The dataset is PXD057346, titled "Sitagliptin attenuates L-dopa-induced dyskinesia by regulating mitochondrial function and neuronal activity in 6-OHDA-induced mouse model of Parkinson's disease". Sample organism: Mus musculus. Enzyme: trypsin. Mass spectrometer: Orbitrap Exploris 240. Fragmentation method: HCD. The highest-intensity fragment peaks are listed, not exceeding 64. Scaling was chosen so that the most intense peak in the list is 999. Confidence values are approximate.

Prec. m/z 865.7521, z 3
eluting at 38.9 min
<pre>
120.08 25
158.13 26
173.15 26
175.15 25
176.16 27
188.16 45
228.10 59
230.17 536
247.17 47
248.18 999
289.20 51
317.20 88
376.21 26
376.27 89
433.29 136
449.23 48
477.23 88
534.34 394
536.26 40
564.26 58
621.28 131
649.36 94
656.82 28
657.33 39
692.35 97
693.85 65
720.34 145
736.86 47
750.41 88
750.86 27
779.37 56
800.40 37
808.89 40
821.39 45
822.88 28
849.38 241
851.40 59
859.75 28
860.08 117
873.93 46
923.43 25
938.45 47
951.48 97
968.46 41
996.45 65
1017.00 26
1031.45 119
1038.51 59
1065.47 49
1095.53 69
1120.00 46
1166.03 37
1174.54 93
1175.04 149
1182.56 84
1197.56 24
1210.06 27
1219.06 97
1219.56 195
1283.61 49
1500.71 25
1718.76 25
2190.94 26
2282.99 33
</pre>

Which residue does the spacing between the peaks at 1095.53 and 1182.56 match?
The interval measures 87.03 and matches serine (S), residue mass 87.03.

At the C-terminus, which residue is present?
K = lysine.

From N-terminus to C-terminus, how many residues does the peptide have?
It has 21 residues.

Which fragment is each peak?
m/z 376.27: y1+
m/z 433.29: y2+
m/z 534.34: y3+
m/z 649.36: y4+
m/z 750.41: y5+
m/z 951.48: y7+
m/z 1038.51: y8+
m/z 1095.53: y9+
m/z 1182.56: y10+
m/z 1283.61: y11+
m/z 656.82: b10++
m/z 1500.71: b12+
m/z 750.86: b12++
m/z 779.37: b13++
m/z 822.88: b14++
m/z 923.43: b16++
m/z 1031.45: b18++
m/z 859.75: parent-H2O+++
m/z 860.08: parent-NH3+++
m/z 692.35: internal K(tmt)SC(cam)S
m/z 120.08: imm. F
m/z 230.17: intact tag
m/z 657.33: b10++ M+1

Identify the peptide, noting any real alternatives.
#1 TK(tmt)SC(cam)SGVEFSTSGSSNTDTGK(tmt)	90%